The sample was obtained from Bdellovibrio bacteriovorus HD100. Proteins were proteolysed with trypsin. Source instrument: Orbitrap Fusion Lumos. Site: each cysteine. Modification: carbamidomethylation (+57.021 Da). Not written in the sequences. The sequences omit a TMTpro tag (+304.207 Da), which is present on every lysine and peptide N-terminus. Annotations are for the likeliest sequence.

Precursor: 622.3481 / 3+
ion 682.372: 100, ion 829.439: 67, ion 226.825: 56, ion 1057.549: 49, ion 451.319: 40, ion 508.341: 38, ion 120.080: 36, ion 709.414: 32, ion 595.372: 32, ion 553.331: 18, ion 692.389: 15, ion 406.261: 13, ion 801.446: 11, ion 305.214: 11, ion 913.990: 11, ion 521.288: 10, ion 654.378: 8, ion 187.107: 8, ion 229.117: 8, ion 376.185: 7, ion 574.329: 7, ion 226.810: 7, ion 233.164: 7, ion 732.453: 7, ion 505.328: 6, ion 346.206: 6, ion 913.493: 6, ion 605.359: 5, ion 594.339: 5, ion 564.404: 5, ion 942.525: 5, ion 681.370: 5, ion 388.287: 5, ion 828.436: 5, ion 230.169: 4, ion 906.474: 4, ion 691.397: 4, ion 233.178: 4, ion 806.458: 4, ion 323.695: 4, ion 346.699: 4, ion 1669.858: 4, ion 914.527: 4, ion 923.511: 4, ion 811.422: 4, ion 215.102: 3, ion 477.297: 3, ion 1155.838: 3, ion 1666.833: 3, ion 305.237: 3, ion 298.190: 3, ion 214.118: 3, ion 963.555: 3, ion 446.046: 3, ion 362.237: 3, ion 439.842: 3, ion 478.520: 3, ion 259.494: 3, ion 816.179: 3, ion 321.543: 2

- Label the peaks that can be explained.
  120.080 Imm-F, 187.107 int. DV-CO, 214.118 int. VN, 215.102 int. DV, 229.117 int. LD, 298.190 y3(2+), 305.214 intact tag, 346.206 y4-H2O(2+), 346.699 y4-NH3(2+), 376.185 int. FLD, 406.261 b1, 451.319 y1, 508.341 y2, 553.331 b2, 595.372 y3, 654.378 a3, 682.372 b3, 692.389 y4-NH3, 709.414 y4, 801.446 a4, 811.422 b4-H2O, 829.439 b4, 914.527 a5, 923.511 y6, 942.525 b5, 1057.549 b6

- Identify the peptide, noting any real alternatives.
  1. TFEFLDVNSGK (confidence 0.99)

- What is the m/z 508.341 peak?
  m/z 508.341 = y2; the last 2 residues (GK), charge 1+.

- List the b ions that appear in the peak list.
  b1, b2, b3, b4, b5 and b6.

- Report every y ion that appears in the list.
  y1, y2, y3, y4 and y6.